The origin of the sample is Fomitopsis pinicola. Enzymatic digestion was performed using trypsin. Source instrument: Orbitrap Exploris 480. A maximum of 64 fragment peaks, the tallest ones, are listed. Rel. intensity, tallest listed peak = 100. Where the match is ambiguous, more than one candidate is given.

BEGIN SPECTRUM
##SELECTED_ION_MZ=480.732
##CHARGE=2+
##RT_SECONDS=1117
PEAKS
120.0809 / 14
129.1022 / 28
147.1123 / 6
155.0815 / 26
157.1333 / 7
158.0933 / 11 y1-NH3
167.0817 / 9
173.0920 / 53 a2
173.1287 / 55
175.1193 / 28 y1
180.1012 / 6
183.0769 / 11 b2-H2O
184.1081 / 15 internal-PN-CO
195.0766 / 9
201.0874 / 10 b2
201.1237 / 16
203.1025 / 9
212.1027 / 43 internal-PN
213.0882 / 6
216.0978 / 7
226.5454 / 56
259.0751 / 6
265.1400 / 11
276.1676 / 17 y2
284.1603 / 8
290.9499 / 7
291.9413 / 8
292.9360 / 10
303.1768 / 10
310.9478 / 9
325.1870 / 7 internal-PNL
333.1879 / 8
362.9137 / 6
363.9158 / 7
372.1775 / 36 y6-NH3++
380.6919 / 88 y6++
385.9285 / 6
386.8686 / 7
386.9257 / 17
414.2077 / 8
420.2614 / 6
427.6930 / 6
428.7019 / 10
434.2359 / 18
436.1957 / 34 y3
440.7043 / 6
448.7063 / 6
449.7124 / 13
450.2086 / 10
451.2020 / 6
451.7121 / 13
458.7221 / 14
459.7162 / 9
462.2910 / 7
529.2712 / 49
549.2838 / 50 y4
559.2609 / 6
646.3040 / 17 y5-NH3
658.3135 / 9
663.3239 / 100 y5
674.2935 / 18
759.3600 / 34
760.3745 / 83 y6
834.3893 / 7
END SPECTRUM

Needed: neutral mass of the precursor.
959.449 Da [(m/z − 1.00728) × 2].

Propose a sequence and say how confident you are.
EAPNLC(cam)TR (prob. 0.99)
Another precursor seems to contribute: SLTEPEAGR (2+, m/z 480.24): b2 (201.1237), y3 (303.1768), y5 (529.2712), y6 (658.3135), y7 (759.3600)